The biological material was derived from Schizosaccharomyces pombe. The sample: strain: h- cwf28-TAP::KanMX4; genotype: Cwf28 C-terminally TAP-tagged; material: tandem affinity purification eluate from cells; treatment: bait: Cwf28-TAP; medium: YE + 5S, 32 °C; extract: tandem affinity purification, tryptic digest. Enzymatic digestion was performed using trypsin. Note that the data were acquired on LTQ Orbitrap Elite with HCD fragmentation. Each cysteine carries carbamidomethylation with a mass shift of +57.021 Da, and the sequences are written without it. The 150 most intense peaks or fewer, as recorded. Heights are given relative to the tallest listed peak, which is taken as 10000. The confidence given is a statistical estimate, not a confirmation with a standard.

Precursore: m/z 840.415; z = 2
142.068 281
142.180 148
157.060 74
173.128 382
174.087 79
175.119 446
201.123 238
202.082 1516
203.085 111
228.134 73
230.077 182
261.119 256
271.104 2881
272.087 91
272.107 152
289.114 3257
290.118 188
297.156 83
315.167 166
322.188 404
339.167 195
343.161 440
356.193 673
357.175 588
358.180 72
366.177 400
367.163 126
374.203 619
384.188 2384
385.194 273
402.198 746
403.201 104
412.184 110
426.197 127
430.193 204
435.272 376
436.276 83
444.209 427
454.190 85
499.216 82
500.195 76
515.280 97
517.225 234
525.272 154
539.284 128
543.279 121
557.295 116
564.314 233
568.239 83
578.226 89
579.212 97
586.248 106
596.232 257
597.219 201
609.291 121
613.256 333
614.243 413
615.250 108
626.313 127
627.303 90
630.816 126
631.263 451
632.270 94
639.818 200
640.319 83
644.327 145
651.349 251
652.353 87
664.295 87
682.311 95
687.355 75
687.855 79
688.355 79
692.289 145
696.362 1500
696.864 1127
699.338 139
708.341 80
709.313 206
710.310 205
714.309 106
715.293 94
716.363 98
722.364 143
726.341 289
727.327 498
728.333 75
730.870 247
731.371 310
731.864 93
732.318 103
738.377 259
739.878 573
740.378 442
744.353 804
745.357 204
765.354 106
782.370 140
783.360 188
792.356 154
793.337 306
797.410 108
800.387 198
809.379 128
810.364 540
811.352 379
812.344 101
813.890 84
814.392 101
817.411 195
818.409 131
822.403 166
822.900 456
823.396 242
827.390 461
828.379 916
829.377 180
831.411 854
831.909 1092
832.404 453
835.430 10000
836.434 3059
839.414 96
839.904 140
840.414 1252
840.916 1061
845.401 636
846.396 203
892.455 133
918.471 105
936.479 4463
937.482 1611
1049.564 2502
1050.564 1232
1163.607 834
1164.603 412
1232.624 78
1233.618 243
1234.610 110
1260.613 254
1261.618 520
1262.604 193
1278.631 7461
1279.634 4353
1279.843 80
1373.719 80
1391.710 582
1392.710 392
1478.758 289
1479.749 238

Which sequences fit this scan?
SNSIDNLTPSSELFR [confident]

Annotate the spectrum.
175.119 y1
322.188 y2
435.272 y3
564.314 y4
651.349 y5
738.377 y6
835.430 y7
936.479 y8
1049.564 y9
1163.607 y10
1278.631 y11
639.818 y11^2
1391.710 y12
696.362 y12^2
1478.758 y13
739.878 y13^2
202.082 b2
289.114 b3
402.198 b4
517.225 b5
631.263 b6
744.353 b7
845.401 b8
918.471 y8-18
1260.613 y11-18
630.816 y11-18^2
687.355 y12-18^2
687.855 y12-17^2
730.870 y13-18^2
731.371 y13-17^2
271.104 b3-18
272.087 b3-17
384.188 b4-18
499.216 b5-18
500.195 b5-17
613.256 b6-18
614.243 b6-17
726.341 b7-18
727.327 b7-17
827.390 b8-18
828.379 b8-17
174.087 a2
261.119 a3
374.203 a4
716.363 a7
817.411 a8
831.411 precursor-18^2
831.909 precursor-17^2
840.414 precursor^2
173.128 internal SI-28
201.123 internal SI
228.134 internal NL
230.077 internal DN
297.156 internal NSI-18
315.167 internal NSI
343.161 internal IDN
430.193 internal NSID
444.209 internal DNLT
203.085 b2 isotope
272.107 b3-18 isotope
290.118 b3 isotope
385.194 b4-18 isotope
403.201 b4 isotope
436.276 y3 isotope
615.250 b6-17 isotope
632.270 b6 isotope
640.319 y11^2 isotope
652.353 y5 isotope
688.355 y12-17^2 isotope
696.864 y12^2 isotope
728.333 b7-17 isotope
740.378 y13^2 isotope
745.357 b7 isotope
818.409 a8 isotope
829.377 b8-17 isotope
832.404 precursor-17^2 isotope
836.434 y7 isotope
840.916 precursor^2 isotope
937.482 y8 isotope
1050.564 y9 isotope
1164.603 y10 isotope
1279.634 y11 isotope
1392.710 y12 isotope
1479.749 y13 isotope

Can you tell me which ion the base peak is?
The ion observed at m/z 835.430 is y7. It represents the last 7 residues (PSSELFR), charge 1+.

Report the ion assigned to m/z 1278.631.
m/z 1278.631 = y11; the last 11 residues (DNLTPSSELFR), charge 1+.

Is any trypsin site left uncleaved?
It has none.

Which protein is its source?
Pre-mRNA-splicing factor cwf28 (cwf28, O43031), residues 275 to 289.